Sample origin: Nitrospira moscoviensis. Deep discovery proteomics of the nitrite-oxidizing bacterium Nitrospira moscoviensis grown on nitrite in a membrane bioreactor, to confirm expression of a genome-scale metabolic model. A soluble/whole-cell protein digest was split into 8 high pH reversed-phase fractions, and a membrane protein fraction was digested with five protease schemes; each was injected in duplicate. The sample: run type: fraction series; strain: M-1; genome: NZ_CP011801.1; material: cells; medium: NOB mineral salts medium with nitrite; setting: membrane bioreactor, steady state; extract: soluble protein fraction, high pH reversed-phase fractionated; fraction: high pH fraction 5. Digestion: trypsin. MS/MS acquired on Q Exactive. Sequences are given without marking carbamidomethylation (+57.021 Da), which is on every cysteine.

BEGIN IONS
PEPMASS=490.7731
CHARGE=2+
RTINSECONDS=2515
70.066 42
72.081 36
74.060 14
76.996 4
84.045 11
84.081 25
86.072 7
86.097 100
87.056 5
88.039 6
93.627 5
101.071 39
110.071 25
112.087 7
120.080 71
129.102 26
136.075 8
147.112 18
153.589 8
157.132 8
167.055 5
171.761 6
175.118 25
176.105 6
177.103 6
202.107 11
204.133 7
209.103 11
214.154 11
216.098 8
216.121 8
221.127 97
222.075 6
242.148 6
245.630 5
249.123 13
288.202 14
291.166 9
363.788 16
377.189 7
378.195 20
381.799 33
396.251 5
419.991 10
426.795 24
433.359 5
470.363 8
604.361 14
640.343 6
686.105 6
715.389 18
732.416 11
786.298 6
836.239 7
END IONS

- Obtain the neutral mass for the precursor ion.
  The calculation (m/z − 1.00728) × 2 returns 979.532 Da.

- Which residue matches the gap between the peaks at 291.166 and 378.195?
  The two peaks differ by 87.029; this matches serine (S), residue mass 87.032.

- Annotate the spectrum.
  y1 +K = 147.11; y2 +G = 204.13; y3 +S = 291.17; y4 +S = 378.20; y6 +LL = 604.36; y7 +Q = 732.42; b2 +TF = 249.12; b3 +Q = 377.19; y1-H2O = 129.10; y7-NH3 = 715.39; a1 = 74.06; a2 = 221.13; internal QL-CO = 214.15; internal QL = 242.15; imm. Q-NH3 = 84.05; imm. K-NH3 = 84.08; imm. L/I = 86.10; imm. Q = 101.07; imm. F = 120.08

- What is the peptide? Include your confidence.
  1. TFQLLSSGK (prob. 0.99)

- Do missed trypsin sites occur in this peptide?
  No missed sites.